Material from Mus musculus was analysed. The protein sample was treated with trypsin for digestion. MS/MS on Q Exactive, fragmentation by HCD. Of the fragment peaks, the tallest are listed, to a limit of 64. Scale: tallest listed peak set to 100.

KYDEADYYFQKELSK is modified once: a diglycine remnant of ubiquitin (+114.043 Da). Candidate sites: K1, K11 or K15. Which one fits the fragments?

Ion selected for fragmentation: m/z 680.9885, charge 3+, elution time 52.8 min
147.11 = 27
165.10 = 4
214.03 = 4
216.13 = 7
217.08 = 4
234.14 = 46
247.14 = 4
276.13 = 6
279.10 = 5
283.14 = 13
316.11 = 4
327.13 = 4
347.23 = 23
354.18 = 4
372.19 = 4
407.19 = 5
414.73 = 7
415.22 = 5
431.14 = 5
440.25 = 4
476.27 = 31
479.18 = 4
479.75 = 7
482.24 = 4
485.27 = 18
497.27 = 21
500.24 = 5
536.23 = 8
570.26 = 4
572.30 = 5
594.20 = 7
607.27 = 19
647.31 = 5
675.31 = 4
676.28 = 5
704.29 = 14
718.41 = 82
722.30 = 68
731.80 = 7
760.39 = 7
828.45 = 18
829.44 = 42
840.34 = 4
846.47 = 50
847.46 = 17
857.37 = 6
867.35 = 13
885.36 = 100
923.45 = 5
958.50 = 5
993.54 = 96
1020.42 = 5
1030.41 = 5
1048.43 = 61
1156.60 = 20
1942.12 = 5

Evidence: y(1) at 147.11, y(2) at 234.14 and y(4) at 476.27. Fits K11. Does not fit K15. There is a fit between y(5) at 718.41, b(7) at 885.36 and y(7) at 993.54 and K11, and none between y(5) at 718.41, b(7) at 885.36 and y(7) at 993.54 and K1. The residue carrying it is K11: KYDEADYYFQK(gg)ELSK.

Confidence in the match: secure, 99%
Marked peaks:
147.11 y(1)
216.13 y(2)-H2O
234.14 y(2)
276.13 int. FQ
279.10 int. YD
316.11 int. DEA
327.13 int. YY
347.23 y(3)
354.18 int. K(gg)E-H2O
372.19 int. K(gg)E
407.19 b(3)
414.73 y(6)-H2O^2+
415.22 y(6)-NH3^2+
431.14 int. DEAD
476.27 y(4)
482.24 int. QK(gg)E-H2O
485.27 int. K(gg)EL
497.27 y(7)^2+
500.24 int. QK(gg)E
536.23 b(4)
572.30 int. K(gg)ELS
607.27 b(5)
647.31 int. FQK(gg)E
675.31 p-NH3^3+
704.29 b(6)-H2O
718.41 y(5)
722.30 b(6)
828.45 y(6)-H2O
829.44 y(6)-NH3
846.47 y(6)
857.37 a(7)
867.35 b(7)-H2O
885.36 b(7)
993.54 y(7)
1030.41 b(8)-H2O
1048.43 b(8)
1156.60 y(8)